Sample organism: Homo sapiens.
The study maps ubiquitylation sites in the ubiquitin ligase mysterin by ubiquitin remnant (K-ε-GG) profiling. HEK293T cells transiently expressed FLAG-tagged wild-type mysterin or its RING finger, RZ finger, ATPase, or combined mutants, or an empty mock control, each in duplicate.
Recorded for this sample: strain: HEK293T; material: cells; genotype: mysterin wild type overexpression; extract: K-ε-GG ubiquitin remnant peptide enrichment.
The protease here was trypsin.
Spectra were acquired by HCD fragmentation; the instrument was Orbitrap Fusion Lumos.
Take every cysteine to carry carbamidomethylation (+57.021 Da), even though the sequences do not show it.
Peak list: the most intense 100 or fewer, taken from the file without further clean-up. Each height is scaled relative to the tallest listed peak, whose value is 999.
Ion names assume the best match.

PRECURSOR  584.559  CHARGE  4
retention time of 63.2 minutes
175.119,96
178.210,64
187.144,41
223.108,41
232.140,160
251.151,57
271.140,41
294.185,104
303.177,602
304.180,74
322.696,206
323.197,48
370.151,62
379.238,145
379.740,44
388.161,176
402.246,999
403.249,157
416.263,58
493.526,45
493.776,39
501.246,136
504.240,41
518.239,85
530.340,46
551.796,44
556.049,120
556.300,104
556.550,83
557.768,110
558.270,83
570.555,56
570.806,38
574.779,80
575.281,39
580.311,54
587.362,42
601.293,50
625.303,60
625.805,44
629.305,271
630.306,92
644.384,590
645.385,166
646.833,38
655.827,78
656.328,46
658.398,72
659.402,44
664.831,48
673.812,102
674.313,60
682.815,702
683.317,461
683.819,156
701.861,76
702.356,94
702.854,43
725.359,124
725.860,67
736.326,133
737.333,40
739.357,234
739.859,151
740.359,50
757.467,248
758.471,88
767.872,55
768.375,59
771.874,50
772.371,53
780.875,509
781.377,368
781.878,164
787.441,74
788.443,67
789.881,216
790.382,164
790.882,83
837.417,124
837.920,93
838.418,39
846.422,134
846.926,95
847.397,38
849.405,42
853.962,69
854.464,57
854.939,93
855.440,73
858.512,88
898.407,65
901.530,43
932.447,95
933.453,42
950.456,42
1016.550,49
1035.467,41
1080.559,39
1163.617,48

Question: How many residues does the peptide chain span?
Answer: Residue count: 20.

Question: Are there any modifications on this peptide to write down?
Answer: Yes. Mods: a diglycine remnant of ubiquitin on K16.

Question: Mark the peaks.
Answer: y(1) at 175.119; y(2) at 232.140; y(3) at 303.177; y(4) at 402.246; y(5) at 644.384; y(5)^2+ at 322.696; y(6) at 757.467; y(6)^2+ at 379.238; y(7) at 858.512; y(15)^2+ at 853.962; b(3) at 388.161; b(4) at 501.246; b(5) at 629.305; b(8) at 898.407; b(9) at 1035.467; b(9)^2+ at 518.239; b(10)^2+ at 574.779; b(11)^2+ at 625.303; b(12)^2+ at 682.815; b(13)^2+ at 739.357; b(14)^2+ at 789.881; b(15)^2+ at 846.422; b(3)-H2O at 370.151; b(12)-H2O^2+ at 673.812; b(14)-H2O^2+ at 780.875; b(15)-H2O^2+ at 837.417; a(2) at 223.108; int. HL at 251.151; y(3) M+1 at 304.180; y(5)^2+ M+1 at 323.197; y(6)^2+ M+1 at 379.740; y(4) M+1 at 403.249; b(10)^2+ M+1 at 575.281; b(11)^2+ M+1 at 625.805; b(5) M+1 at 630.306; y(5) M+1 at 645.385; b(12)-H2O^2+ M+1 at 674.313; b(12)^2+ M+1 at 683.317; b(12)^2+ M+2 at 683.819; b(13)^2+ M+1 at 739.859; b(13)^2+ M+2 at 740.359; y(6) M+1 at 758.471; b(14)-H2O^2+ M+1 at 781.377; b(14)-H2O^2+ M+2 at 781.878; b(14)^2+ M+1 at 790.382; b(14)^2+ M+2 at 790.882; b(15)-H2O^2+ M+1 at 837.920; b(15)-H2O^2+ M+2 at 838.418; b(15)^2+ M+1 at 846.926; y(15)^2+ M+1 at 854.464

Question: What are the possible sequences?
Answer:
  YSHLQPGDHLTDITLK(+114.04)VAGR [almost certain, 99%]

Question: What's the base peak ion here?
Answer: You are looking at y(4) at m/z 402.246, which corresponds to the last 4 residues (VAGR), charge 1+.

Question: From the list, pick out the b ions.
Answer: b3, b4, b5, b8, b9, b10, b11, b12, b13, b14 and b15.

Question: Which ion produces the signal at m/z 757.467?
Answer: The peak at m/z 757.467 belongs to y(6), i.e. the last 6 residues (LKVAGR), charge 1+.

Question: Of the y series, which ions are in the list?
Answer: y1, y2, y3, y4, y5, y6, y7 and y15.